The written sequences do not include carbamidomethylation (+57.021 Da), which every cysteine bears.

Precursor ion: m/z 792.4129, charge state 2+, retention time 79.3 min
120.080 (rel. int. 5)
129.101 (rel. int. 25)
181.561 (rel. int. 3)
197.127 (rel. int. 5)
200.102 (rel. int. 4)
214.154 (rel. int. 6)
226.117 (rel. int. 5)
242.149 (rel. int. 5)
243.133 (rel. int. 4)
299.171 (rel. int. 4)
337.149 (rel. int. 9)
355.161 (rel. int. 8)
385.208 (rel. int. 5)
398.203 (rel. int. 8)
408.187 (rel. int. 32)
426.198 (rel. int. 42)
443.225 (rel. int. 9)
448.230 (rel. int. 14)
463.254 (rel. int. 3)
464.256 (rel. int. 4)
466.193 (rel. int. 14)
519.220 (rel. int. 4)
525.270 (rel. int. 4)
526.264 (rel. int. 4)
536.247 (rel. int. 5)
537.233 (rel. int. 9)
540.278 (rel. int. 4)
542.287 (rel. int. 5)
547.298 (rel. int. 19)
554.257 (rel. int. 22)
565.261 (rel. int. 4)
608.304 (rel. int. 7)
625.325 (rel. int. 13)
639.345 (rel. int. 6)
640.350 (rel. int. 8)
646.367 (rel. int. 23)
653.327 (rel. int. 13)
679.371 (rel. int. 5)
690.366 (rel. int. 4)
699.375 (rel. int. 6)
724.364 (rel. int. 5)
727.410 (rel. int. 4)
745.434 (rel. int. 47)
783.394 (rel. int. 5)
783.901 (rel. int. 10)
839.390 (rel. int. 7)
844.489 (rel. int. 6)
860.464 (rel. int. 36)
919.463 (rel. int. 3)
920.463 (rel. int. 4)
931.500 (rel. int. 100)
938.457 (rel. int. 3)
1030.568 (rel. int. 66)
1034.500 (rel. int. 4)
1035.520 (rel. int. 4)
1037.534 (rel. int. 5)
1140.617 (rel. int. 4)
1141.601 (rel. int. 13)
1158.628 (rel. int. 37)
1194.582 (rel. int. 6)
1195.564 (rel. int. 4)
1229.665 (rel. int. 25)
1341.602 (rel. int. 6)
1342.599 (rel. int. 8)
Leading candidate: (-17.03)-QDKAQVADVVVSRW (prob. 0.99)
PTMs: cyclisation to pyroglutamate on the N-terminus | Molecular formula: C70H110N20O22 | Theoretical neutral mass: 1582.8104 Da | Mass error: +0.6 ppm | Explained intensity: 75% | Bonds covered: 10 of 13 | From protein: Fatty acid synthase (FASN, P49327) | Protein positions: 1070-1083 | Neutral mass: 1582.811 Da | Order not shown by the fragments: Q1-K3, S12-R13
Identified fragments:
448.230: y3
547.298: y4
646.367: y5
745.434: y6
860.464: y7
931.500: y8
1030.568: y9
1158.628: y10
1229.665: y11
355.161: b3
426.198: b4
554.257: b5
653.327: b6
724.364: b7
839.390: b8
938.457: b9
1037.534: b10
690.366: b13++
1140.617: y10-H2O
1141.601: y10-NH3
337.149: b3-H2O
408.187: b4-H2O
536.247: b5-H2O
537.233: b5-NH3
398.203: a4
526.264: a5
783.901: p-NH3++
200.102: int. AQ
299.171: int. AQV
385.208: int. VADV
443.225: int. DKAQ

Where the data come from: Sample organism: Homo sapiens. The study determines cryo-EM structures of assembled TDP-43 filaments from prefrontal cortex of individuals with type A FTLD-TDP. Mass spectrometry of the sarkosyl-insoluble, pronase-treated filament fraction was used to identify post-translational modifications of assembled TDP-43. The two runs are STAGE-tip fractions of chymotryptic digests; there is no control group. Sarkosyl-insoluble, pronase-treated TDP-43 filaments dissolved in HFIP, reduced, alkylated, chymotrypsin-digested, STAGE-tip fractionated; nanoLC C18 (HSS T3) on Orbitrap Eclipse, DDA HCD MS2. The protease here was chymotrypsin. The peptide ions were fragmented by HCD; the mass spectrometer was Orbitrap Eclipse.